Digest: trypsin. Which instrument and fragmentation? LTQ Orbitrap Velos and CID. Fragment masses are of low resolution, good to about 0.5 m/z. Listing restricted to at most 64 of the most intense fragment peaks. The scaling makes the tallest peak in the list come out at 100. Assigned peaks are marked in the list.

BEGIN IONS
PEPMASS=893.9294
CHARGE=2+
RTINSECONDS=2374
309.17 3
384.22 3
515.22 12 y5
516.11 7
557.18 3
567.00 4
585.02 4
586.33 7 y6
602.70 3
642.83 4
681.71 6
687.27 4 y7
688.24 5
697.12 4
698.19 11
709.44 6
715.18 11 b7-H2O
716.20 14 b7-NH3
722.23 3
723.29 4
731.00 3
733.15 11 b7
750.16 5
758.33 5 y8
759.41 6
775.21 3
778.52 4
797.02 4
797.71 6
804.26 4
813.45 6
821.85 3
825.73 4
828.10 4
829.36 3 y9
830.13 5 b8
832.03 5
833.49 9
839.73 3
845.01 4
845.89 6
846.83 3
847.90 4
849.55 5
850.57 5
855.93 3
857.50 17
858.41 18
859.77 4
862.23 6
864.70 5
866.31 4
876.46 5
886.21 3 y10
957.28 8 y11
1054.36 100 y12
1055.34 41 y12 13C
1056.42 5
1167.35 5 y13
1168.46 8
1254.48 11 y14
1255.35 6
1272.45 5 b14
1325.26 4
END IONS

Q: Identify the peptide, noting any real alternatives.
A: MDNATSLPAGAATAPAAEK (99%)

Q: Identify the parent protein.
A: Alpha-ketoglutarate permease (kgtP, Q88N16), residues 1 to 19.

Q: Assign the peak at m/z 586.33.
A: Ion: y6. m/z: 586.33. Corresponds to the last 6 residues (APAAEK), charge 1+.